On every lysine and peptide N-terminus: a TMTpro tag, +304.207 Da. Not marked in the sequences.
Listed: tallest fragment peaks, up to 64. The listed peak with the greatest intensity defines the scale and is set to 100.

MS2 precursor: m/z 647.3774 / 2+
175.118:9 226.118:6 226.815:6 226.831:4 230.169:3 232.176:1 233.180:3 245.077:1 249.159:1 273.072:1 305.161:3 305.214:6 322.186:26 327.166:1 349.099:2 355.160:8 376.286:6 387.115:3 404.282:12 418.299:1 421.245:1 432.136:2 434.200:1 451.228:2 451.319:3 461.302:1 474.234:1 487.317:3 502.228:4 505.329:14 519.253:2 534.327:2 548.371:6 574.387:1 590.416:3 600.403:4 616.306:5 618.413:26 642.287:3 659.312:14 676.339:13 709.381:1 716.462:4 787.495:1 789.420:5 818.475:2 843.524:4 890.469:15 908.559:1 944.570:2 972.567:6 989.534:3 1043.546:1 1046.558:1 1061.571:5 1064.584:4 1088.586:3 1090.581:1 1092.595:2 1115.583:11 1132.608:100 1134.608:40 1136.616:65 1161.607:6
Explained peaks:
y1 +R: 175.118
y2 +F: 322.186
y3 +E: 451.228
y5 +PQ: 676.339
y6 +L: 789.420
y7 +T: 890.469
b1 +V: 404.282
b2 +T: 505.329
b3 +L: 618.413
b5 +PQ: 843.524
b6 +E: 972.567
y2-NH3: 305.161
y3-NH3: 434.200
y5-NH3: 659.312
b2-H2O: 487.317
b3-H2O: 600.403
a1: 376.286
a3: 590.416
a6: 944.570
internal PQE: 355.160
internal PQEF: 502.228
tag ion: 305.214
Proposed peptide: VTLPQEFR 99%
Calculated mass: 1292.7413 Da
Error: -0.8 ppm
Share of listed intensity explained: 37%
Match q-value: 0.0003
From protein: RNA-binding protein (Bd2626, Q6MJZ0)
Taxon: Bdellovibrio bacteriovorus
Precursor neutral mass: 1292.740 Da
Order taken from the database: P4-Q5

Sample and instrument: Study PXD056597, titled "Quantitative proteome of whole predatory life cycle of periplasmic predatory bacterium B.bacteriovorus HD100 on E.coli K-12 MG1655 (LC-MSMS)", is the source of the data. In terms of species, the sample is from Bdellovibrio bacteriovorus HD100. Experimental condition: strain: HD100 and K-12 MG1655; material: cell pellet; genotype: wild type; medium: Ca/HEPES buffer. The enzyme used for digestion was trypsin. Instrument | Orbitrap Fusion Lumos.